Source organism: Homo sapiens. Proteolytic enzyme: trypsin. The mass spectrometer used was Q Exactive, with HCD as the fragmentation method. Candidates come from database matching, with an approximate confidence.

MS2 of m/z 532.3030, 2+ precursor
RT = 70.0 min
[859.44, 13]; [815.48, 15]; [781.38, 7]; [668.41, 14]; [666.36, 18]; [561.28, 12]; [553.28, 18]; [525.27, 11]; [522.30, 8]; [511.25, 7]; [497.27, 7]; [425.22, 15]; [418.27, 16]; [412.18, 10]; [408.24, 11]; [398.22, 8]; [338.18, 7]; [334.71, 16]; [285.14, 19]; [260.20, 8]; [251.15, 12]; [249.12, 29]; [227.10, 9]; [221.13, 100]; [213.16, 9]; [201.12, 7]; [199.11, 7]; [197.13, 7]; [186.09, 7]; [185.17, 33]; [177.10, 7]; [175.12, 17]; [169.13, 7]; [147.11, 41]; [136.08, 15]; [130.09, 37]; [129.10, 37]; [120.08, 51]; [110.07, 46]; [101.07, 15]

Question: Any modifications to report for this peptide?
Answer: Modifications to report: none.

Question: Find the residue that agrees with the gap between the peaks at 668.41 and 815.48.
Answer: gap=147.07; residue=phenylalanine (F); residue mass=147.07

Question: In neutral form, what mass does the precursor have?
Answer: 1062.591 Da. Working: subtract the proton mass 1.00728 from the m/z, then multiply by 2.

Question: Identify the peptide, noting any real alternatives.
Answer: TFFHLSALK 0.99

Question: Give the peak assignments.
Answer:
221.13 a2
120.08 imm(F)
110.07 imm(H)
147.11 y1
129.10 y1-H2O
130.09 y1-NH3
249.12 b2
285.14 internal FH
334.71 y6++
418.27 y4
815.48 y7
668.41 y6
251.15 internal HL
408.24 y7++
260.20 y2
398.22 internal FHL
338.18 internal HLS
201.12 y4-NH3++

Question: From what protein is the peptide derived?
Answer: Kelch-like protein 9 (KLHL9, Q9P2J3), residues 390 to 398 (shared; other genes: 1).

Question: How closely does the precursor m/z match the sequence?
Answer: With a calculated m/z of 532.3004, the error comes to +4.9 ppm.